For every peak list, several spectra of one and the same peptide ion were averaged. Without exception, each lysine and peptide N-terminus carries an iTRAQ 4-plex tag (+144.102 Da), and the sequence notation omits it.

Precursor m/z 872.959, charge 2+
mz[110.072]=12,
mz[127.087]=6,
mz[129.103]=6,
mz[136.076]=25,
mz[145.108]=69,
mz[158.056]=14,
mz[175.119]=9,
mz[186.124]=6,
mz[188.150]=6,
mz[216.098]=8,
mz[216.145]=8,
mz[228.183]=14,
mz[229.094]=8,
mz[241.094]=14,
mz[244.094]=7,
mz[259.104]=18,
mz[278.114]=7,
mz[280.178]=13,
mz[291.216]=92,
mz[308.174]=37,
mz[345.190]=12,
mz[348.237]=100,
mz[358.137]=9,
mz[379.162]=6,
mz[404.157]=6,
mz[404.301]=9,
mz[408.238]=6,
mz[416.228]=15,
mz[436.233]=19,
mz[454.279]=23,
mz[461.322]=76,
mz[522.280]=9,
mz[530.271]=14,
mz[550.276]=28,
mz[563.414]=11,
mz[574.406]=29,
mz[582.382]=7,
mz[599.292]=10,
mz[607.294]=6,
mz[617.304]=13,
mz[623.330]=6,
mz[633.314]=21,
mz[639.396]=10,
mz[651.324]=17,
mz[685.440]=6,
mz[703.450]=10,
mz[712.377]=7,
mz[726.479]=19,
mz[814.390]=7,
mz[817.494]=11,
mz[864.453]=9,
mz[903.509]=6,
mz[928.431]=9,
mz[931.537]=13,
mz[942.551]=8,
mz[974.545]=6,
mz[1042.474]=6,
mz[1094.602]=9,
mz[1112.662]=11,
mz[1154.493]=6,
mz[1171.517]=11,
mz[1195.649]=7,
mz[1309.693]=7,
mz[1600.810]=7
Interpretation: YQNTYNNEILGK
How sure: 0.99
Calculated mass: 1743.9035 Da
Intensity explained: 69%
Order not shown by the fragments: none
Fragment ions: Y immonium at 136.08 | intact tag at 145.11 | int NT at 216.10 | int NN at 229.09 | int NE at 244.09 | int YN at 278.11 | a1 at 280.18 | y1 at 291.22 | b1 at 308.17 | y2 at 348.24 | int NNE at 358.14 | int NTY at 379.16 | a2 at 408.24 | b2 at 436.23 | y3 at 461.32 | a3 at 522.28 | b3 at 550.28 | y4 at 574.41 | a4 at 623.33 | b4-H2O at 633.31 | b4 at 651.32 | y5-H2O at 685.44 | y5 at 703.45 | b5 at 814.39 | y6 at 817.49 | precursor-NH3++ at 864.45 | b6 at 928.43 | y7 at 931.54 | b7 at 1042.47 | y8 at 1094.60 | b8-NH3 at 1154.49 | b8 at 1171.52 | y9 at 1195.65 | y10 at 1309.69

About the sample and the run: The sample was prepared from Plasmodium falciparum. The experiment used HCD for fragmentation.